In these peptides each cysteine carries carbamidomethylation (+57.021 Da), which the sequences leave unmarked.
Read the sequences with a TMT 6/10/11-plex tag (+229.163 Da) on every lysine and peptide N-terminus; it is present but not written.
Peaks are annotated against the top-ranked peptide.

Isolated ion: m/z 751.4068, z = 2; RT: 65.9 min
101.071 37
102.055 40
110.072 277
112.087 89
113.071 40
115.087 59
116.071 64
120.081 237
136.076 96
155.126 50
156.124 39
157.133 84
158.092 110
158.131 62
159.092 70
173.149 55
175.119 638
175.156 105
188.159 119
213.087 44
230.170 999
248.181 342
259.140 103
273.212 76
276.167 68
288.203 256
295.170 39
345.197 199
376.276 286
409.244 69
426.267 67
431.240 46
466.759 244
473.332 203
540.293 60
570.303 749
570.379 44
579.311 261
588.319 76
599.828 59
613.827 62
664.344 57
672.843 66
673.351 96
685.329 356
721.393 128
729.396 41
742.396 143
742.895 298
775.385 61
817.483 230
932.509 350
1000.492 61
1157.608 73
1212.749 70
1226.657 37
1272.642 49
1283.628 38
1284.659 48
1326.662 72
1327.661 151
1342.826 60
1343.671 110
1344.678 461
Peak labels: {"175.119": "y1 +R", "276.167": "y2 +T", "570.303": "y4 +FF", "685.329": "y5 +D", "1157.608": "y7 +KD", "579.311": "y7^2+", "345.197": "b1 +D", "817.483": "b3 +KD", "932.509": "b4 +D", "466.759": "b4^2+", "540.293": "b5^2+ +F", "1226.657": "b6 +F", "613.827": "b6^2+", "664.344": "b7^2+ +T", "158.092": "y1-17", "259.140": "y2-17", "742.396": "parent-18^2+", "742.895": "parent-17^2+", "588.319": "int(KDD)", "112.087": "immonium R-17", "120.081": "immonium F", "230.170": "intact tag"}
Call: DKDDFFTR [very high, 99%]
Molecular formula: C62[13C]8H106N14[15N]2O20 | Theoretical neutral mass: 1500.7978 Da | Matched intensity: 56% | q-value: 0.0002 | From protein: Fibrinogen alpha chain (FGA, P02672)

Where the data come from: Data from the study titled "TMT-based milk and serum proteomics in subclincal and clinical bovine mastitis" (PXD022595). Sample from Bos taurus. Conditions of this sample: material: serum. Digested with trypsin. Measurements were performed with Q Exactive as the instrument.